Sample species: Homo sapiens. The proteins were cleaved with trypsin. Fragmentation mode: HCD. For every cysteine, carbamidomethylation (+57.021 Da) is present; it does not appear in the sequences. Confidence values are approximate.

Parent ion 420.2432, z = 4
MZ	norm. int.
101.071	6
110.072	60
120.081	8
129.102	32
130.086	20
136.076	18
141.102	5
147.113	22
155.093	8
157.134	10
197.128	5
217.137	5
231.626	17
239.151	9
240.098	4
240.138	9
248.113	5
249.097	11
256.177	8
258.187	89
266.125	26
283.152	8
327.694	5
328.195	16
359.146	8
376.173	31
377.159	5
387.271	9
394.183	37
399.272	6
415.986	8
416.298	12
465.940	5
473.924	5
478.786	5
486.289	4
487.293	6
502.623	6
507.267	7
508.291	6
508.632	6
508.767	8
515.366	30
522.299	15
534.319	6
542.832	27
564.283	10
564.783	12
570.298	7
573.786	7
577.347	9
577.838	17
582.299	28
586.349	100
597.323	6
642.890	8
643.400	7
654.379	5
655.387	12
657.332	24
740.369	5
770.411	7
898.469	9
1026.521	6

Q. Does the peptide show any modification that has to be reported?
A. Modifications to report: none.

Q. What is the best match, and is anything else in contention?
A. HQQISGRLQDVRLK
P(correct): 99%

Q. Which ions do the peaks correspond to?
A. y10 2+ 586.35 | y4 2+ 258.19 | imm H 110.07 | b3 394.18 | y1-H2O 129.10 | b3-H2O 376.17 | y4 515.37 | b10 2+ 582.30 | y9 2+ 542.83 | b2 266.13 | y1 147.11 | y1-NH3 130.09 | y10-NH3 2+ 577.84 | y3 416.30 | b2-NH3 249.10 | y10-H2O 2+ 577.35 | y11 2+ 642.89 | p-NH3 4+ 415.99 | internal VR 256.18 | b10-NH3 2+ 573.79 | b4 507.27 | y3-NH3 399.27 | imm Q 101.07 | y9-NH3 2+ 534.32 | b2-H2O 248.11 | b3-NH3 377.16

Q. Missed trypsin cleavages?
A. 2, after R7 and R12.

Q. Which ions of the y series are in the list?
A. y1, y3, y4, y9, y10 and y11.

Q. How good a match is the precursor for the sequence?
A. The computed m/z is 420.2431; the error is therefore +0.2 ppm.

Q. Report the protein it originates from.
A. Intersectin-2 (ITSN2, Q9NZM3), residues 502 to 515.